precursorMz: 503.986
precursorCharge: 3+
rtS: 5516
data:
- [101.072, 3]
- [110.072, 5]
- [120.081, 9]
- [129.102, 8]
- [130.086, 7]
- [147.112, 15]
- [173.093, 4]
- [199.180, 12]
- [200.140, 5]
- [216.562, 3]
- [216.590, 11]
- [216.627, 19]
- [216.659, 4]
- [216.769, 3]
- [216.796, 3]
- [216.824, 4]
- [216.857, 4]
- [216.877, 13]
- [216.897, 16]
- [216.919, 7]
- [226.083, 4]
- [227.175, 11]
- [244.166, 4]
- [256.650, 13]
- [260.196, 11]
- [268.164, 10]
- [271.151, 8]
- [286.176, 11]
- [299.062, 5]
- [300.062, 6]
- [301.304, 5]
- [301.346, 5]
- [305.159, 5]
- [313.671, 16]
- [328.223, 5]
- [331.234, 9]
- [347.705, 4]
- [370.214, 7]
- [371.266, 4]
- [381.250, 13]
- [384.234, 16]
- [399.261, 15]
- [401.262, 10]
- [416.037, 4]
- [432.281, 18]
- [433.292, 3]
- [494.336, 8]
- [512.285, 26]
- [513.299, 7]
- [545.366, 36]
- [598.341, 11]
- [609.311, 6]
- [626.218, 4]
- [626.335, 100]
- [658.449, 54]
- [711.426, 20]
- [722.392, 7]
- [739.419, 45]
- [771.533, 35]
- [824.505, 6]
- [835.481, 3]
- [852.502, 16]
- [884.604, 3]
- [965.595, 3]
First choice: RNLQNLLILTAIK, 99%
Modifications: none; Chemical formula: C68H124N20O18; Cleavages seen: 11 of 12; Neutral mass: 1508.936 Da; Residues the ladder does not order: R1-N2
Annotation:
626.335 → b5
658.449 → y6
739.419 → b6
545.366 → y5
771.533 → y7
711.426 → a6
432.281 → y4
852.502 → b7
384.234 → b3
313.671 → b5 2+
399.261 → int ILTA
147.112 → y1
256.650 → b4 2+
199.180 → int LL-CO
227.175 → int LL
598.341 → a5
260.196 → y2
286.176 → int LTA
268.164 → int LTA-H2O
331.234 → y3
129.102 → y1-H2O
271.151 → b2
370.214 → b6 2+
130.086 → y1-NH3
722.392 → b6-NH3
609.311 → b5-NH3
824.505 → a7
328.223 → int ILT
305.159 → b5-NH3 2+
173.093 → int TA
835.481 → b7-NH3
965.595 → b8
101.072 → immonium Q

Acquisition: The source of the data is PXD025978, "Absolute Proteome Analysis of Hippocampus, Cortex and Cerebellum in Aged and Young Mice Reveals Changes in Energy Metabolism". The sample comes from Mus musculus. Sample details: strain: C57BL/10J; extract: SDS lysate, MED FASP LysC and trypsin digest. Proteins were digested with trypsin. Mass spectrometer Q Exactive HF, fragmentation HCD.